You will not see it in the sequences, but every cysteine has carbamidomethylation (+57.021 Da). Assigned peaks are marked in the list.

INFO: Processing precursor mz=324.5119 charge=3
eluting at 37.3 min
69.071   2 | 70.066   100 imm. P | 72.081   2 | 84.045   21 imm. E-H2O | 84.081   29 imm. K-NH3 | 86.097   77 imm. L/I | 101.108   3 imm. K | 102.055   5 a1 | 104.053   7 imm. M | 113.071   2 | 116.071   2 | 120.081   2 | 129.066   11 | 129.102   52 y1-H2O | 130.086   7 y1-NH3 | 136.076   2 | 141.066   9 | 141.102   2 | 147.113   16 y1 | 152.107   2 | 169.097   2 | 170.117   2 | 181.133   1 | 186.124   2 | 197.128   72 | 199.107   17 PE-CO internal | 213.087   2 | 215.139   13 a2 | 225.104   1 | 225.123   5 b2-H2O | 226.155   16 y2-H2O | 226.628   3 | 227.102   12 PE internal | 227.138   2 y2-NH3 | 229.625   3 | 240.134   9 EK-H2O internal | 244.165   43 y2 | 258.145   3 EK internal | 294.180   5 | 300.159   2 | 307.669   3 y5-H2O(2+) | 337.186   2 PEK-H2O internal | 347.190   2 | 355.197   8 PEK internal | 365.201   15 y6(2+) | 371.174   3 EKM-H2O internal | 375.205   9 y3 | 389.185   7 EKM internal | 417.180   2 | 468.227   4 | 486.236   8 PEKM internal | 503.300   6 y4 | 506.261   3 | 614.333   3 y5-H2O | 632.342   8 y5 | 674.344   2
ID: ELPEKMPK (0.99)
Mods: none
Mass error: -1.9 ppm
Source protein: Decorin (DCN, P07585)
Organism: Homo sapiens
Order not shown by the fragments: E1-L2

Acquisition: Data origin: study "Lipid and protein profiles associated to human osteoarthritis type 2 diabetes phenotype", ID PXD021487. The sample was prepared from Homo sapiens. Sample details: material: cartilage tissue; clinical group: osteoarthritis; extract: tryptic peptide digest. Protein cleavage by trypsin. Spectra from Q Exactive, fragmentation method HCD.